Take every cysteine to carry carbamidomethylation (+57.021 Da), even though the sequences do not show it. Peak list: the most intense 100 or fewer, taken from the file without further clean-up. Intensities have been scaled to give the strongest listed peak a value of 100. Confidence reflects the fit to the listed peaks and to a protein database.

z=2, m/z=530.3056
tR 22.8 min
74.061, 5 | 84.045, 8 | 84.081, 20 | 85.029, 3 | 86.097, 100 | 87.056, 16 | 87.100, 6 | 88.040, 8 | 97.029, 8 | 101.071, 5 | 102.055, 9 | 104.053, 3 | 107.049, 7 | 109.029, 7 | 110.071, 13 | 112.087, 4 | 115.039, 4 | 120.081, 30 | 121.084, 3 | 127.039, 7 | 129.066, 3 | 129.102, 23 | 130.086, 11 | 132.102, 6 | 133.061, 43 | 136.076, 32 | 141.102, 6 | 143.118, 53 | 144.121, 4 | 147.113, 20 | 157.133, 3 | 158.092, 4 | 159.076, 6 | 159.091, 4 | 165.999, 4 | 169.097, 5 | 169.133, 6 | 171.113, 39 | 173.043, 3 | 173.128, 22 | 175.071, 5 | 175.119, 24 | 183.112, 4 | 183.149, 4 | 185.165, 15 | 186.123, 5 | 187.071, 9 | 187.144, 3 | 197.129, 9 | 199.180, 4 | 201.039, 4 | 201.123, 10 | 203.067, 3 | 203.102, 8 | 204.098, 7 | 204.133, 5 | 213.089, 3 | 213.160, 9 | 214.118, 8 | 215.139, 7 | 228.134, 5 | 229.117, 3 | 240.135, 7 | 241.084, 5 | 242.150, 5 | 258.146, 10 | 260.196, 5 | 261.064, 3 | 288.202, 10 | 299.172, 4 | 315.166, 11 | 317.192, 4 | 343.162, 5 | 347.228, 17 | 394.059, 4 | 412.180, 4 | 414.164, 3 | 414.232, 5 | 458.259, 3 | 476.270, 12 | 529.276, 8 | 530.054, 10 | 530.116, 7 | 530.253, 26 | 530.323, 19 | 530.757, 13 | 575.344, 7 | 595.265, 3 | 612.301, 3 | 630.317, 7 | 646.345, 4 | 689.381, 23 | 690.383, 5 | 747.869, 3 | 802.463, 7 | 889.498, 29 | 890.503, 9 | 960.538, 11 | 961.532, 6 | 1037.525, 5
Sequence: VASLNVESIK [near certain, 99%]
Mods: none | Elemental formula: C46H82N12O16 | Error: -0.5 ppm | Share of listed intensity explained: 46% | Bonds covered: 9 of 9 | From protein: HECT-type E3 ubiquitin transferase (PF3D7_0826100, Q8IB94) | Organism: Plasmodium falciparum | Precursor neutral mass: 1058.597 Da | Stretches of unproven order: none
Annotation: imm(E-H2O) = 84.045 | imm(K-NH3) = 84.081 | imm(L/I) = 86.097 | imm(N) = 87.056 | imm(L/I) M+1 = 87.100 | imm(E) = 102.055 | y1-H2O = 129.102 | y1-NH3 = 130.086 | a2 = 143.118 | a2 M+1 = 144.121 | y1 = 147.113 | b2 = 171.113 | b3-H2O = 240.135 | b3 = 258.146 | y2 = 260.196 | int(SLN) = 315.166 | int(NVE) = 343.162 | y3 = 347.228 | int(SLNV) = 414.232 | y4-H2O = 458.259 | y4 = 476.270 | y5 = 575.344 | y6 = 689.381 | y6 M+1 = 690.383 | y7 = 802.463 | y8 = 889.498 | y8 M+1 = 890.503 | y9 = 960.538

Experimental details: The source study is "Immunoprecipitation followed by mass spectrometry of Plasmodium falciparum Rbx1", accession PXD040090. The sample under study is from Plasmodium falciparum 3D7. Interaction partners of the Plasmodium falciparum RING-box protein Rbx1 were identified by Myc-Trap immunoprecipitation from parasites episomally expressing myc-tagged PfRbx1. Wild type D10 parasites processed the same way served as the control, with three experiments each. Conditions of this sample: treatment: Myc-Trap immunoprecipitation; extract: anti-Myc immunoprecipitate eluate. For digestion, trypsin was used. The instrument was Q Exactive HF, and the fragmentation method was HCD.